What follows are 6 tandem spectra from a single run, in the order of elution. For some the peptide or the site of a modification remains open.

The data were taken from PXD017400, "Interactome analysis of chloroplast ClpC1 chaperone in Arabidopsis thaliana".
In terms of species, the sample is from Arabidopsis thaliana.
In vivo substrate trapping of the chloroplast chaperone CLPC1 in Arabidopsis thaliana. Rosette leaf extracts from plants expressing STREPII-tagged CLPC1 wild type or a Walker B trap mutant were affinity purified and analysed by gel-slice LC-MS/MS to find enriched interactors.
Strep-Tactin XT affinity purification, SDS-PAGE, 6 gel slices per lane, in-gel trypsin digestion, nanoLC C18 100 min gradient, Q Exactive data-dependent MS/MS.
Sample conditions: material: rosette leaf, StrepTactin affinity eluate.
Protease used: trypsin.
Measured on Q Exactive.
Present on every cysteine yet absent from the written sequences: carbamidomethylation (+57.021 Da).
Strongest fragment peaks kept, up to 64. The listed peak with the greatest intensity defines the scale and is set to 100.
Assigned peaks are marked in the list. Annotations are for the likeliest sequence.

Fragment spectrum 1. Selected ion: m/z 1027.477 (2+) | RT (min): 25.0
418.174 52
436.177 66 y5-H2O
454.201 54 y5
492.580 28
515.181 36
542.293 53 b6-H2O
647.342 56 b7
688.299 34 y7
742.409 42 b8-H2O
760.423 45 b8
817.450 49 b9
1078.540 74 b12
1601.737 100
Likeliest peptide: ISSSKGSLGGGFSSGGFSGGSFS
Confidence: very likely, 90%
Could also be: none found
PTMs: none | Share of listed intensity explained: 69% | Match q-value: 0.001 | Order not shown by the fragments: I1-S7, G10-F12, S13-G16, F17-S18, G19-S23

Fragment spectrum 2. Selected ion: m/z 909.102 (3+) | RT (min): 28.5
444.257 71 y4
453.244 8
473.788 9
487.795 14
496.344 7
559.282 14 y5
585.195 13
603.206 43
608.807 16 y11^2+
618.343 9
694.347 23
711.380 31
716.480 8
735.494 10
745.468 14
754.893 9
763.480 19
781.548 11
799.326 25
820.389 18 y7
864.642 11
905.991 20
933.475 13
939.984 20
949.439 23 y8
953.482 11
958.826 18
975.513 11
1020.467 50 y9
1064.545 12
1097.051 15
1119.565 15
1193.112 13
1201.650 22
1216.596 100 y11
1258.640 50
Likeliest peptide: AQQVNLPVPEGCTDPVAENFDPTAR
Confidence: very likely, 90%
Could also be: none found
PTMs: only the fixed ones | Share of listed intensity explained: 38% | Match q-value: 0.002 | Order not shown by the fragments: A1-D14, P15-V16, N19-F20, P22-R25

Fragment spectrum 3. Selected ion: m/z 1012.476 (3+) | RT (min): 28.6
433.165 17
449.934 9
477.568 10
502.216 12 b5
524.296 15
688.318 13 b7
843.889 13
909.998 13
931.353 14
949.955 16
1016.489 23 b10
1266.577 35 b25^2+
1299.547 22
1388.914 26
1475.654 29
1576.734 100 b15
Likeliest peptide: SAIDDVSSQLKSEDTPNGAALSTDEIEATA
Confidence: toss-up, 60%
Could also be: anything else, toss-up, 40%

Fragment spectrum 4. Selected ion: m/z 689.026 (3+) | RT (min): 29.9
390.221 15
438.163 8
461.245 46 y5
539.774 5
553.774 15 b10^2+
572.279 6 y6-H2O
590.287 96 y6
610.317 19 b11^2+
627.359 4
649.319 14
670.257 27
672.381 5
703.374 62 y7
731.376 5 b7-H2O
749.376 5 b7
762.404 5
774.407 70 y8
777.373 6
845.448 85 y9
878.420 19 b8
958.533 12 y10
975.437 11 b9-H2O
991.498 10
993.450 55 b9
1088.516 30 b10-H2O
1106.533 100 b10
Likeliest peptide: EVTGAKYEDLLAAIEAARSG selected as M+1
Confidence: very likely, 90%
Could also be: none found
PTMs: none | Share of listed intensity explained: 87% | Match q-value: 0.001 | Order not shown by the fragments: E1-Y7, A16-G20

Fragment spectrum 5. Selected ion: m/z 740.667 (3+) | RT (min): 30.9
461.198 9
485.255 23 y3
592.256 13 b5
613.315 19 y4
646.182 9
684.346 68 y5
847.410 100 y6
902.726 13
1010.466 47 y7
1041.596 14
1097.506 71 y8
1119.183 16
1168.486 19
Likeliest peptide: FMGQQPFDTASYYAQFYR
Confidence: very likely, 90%
Could also be: none found
PTMs: none | Share of listed intensity explained: 81% | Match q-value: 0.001 | Order not shown by the fragments: F1-Q5, P6-A10, F16-R18

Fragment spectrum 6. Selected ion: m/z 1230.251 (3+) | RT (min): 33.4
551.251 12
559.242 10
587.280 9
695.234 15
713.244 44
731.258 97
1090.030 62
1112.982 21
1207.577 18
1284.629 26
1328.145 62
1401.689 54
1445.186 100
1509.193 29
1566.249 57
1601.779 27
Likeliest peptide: not identified